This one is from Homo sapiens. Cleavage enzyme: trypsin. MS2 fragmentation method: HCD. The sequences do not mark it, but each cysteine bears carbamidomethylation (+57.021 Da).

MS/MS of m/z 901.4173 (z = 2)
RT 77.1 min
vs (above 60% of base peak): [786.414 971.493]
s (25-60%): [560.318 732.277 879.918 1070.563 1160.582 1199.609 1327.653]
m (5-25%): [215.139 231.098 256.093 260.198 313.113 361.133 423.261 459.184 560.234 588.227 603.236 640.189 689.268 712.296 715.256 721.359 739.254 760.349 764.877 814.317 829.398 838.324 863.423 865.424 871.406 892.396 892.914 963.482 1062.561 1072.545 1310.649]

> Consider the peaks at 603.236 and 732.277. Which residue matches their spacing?
Observed 129.041, residue mass 129.043, matched to glutamate (E).

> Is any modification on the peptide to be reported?
Yes, specifically carbamylation on the N-terminus.

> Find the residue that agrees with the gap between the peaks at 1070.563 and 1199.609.
The observed gap, 129.046, agrees with the residue mass of glutamate (E), 129.043.

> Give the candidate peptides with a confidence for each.
1) [+43.0058]-TESNQEVANPEHYIK: 99%

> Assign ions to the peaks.
260.20 is y2 | 423.26 is y3 | 560.32 is y4 | 786.41 is y6 | 971.49 is y8 | 1070.56 is y9 | 1199.61 is y10 | 1327.65 is y11 | 721.36 is y12²⁺ | 764.88 is y13²⁺ | 829.40 is y14²⁺ | 361.13 is b3 | 603.24 is b5 | 732.28 is b6 | 1310.65 is y11-NH3 | 256.09 is b2-H2O | 715.26 is b6-NH3 | 814.32 is b7-NH3 | 892.91 is p-NH3²⁺ | 459.18 is int. ESNQ